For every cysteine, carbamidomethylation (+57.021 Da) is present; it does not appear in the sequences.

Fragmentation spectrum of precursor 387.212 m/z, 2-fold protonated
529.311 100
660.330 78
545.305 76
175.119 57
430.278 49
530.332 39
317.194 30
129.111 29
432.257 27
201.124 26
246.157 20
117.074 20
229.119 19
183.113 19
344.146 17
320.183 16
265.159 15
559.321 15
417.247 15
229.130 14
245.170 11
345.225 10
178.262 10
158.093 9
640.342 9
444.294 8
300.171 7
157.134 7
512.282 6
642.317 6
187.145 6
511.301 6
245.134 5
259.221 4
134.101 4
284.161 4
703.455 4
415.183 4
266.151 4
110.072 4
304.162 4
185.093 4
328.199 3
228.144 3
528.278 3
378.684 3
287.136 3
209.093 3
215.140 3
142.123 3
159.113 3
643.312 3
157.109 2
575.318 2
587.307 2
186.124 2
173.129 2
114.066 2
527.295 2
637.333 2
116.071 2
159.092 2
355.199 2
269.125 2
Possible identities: {"LDDIAAR": "low", "LDDLAAR": "low"}
The I/L forms fit the peaks equally well.
Observed mass: 772.409 Da
Identified fragments under the best match: y1 (175.119) | y2 (246.157) | y3 (317.194) | y4 (430.278) | y5 (545.305) | y6 (660.330) | b2 (229.119) | b3 (344.146) | y1-H2O (157.109) | y1-NH3 (158.093) | y2-H2O (228.144) | y2-NH3 (229.130) | y3-NH3 (300.171) | y5-H2O (527.295) | y5-NH3 (528.278) | y6-H2O (642.317) | y6-NH3 (643.312) | a2 (201.124) | int. DDIA (415.183)

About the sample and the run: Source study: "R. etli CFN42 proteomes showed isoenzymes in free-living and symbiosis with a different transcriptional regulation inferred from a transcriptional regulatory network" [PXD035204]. Sampled organism(s): Rhizobium etli CFN 42. Conditions of this sample: strain: CFN42; material: free-living cells; setting: free-living culture; time: 6 h growth; medium: minimal medium with ammonium chloride and succinate. Proteolytic enzyme: trypsin. Instrument: LTQ, HCD.